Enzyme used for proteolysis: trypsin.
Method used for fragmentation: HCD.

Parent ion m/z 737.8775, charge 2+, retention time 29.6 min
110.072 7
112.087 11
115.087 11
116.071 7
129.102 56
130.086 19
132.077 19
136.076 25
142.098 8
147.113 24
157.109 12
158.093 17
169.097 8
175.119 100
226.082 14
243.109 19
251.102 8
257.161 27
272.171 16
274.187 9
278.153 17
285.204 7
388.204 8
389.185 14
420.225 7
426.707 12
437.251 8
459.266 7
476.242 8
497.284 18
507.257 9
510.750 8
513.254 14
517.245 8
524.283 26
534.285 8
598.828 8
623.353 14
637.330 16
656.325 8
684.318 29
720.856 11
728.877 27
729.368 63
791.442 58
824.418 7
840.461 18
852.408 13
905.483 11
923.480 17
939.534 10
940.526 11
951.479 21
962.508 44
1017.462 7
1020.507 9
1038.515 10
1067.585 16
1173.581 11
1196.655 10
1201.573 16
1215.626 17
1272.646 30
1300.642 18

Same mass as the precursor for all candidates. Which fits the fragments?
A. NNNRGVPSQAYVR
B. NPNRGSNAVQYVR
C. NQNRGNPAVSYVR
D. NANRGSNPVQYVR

C (NQNRGNPAVSYVR).

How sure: confident
Peaks accounted for: 175.119 (y1); 274.187 (y2); 437.251 (y3); 524.283 (y4); 623.353 (y5); 791.442 (y7); 905.483 (y8); 962.508 (y9); 243.109 (b2); 513.254 (b4); 684.318 (b6); 852.408 (b8); 426.707 (b8^2); 951.479 (b9); 476.242 (b9^2); 1038.515 (b10); 1201.573 (b11); 1300.642 (b12); 157.109 (y1-18); 158.093 (y1-17); 257.161 (y2-17); 420.225 (y3-17); 507.257 (y4-17); 1215.626 (y11-17); 226.082 (b2-17); 1020.507 (b10-18); 510.750 (b10-18^2); 656.325 (a6); 824.418 (a8); 923.480 (a9); 1173.581 (a11); 1272.646 (a12); 728.877 (parent-18^2); 729.368 (parent-17^2); 169.097 (int. PA); 251.102 (int. SY); 112.087 (imm R-17); 136.076 (imm Y)